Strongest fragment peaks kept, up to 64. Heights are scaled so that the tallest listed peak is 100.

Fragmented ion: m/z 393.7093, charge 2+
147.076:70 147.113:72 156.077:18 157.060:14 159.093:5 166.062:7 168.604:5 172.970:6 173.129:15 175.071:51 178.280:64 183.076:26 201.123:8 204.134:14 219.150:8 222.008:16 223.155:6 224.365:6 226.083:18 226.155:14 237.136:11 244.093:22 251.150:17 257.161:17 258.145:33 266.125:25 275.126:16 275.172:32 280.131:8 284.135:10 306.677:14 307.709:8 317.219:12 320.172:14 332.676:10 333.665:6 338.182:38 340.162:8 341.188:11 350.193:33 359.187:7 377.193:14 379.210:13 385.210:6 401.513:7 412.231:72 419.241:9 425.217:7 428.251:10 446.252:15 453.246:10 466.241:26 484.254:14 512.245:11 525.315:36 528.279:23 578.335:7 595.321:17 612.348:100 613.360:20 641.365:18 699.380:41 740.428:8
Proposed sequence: SSSLHQK (confidence 99%)
Modifications: none
Mass error: +1.1 ppm
Bonds covered: 6 of 6
Protein: Hyaluronan mediated motility receptor (HMMR, O75330)
Position in protein: 353-359
Organism: Homo sapiens
What each peak is:
| m/z | ion |
|---|---|
| 147.076 | a2 |
| 147.113 | y1 |
| 157.060 | b2-H2O |
| 173.129 | int SL-CO |
| 175.071 | b2 |
| 201.123 | int SL |
| 223.155 | int LH-CO |
| 244.093 | b3-H2O |
| 251.150 | int LH |
| 257.161 | y2-H2O |
| 258.145 | y2-NH3 |
| 266.125 | int HQ |
| 275.172 | y2 |
| 306.677 | y5^2 |
| 320.172 | int SLH-H2O |
| 338.182 | int SLH |
| 341.188 | y6-H2O^2 |
| 350.193 | y6^2 |
| 379.210 | int LHQ |
| 412.231 | y3 |
| 425.217 | int SSLH |
| 466.241 | int SLHQ |
| 484.254 | a5 |
| 512.245 | b5 |
| 525.315 | y4 |
| 595.321 | y5-NH3 |
| 612.348 | y5 |
| 699.380 | y6 |

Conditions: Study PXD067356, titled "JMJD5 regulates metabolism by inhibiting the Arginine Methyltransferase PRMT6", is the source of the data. Species in the dataset: Homo sapiens and Mus musculus. Sample details: genotype: JMJD5 wild type. The proteins underwent trypsin digestion. Fragment spectra were generated by HCD and measured on Orbitrap Fusion Lumos.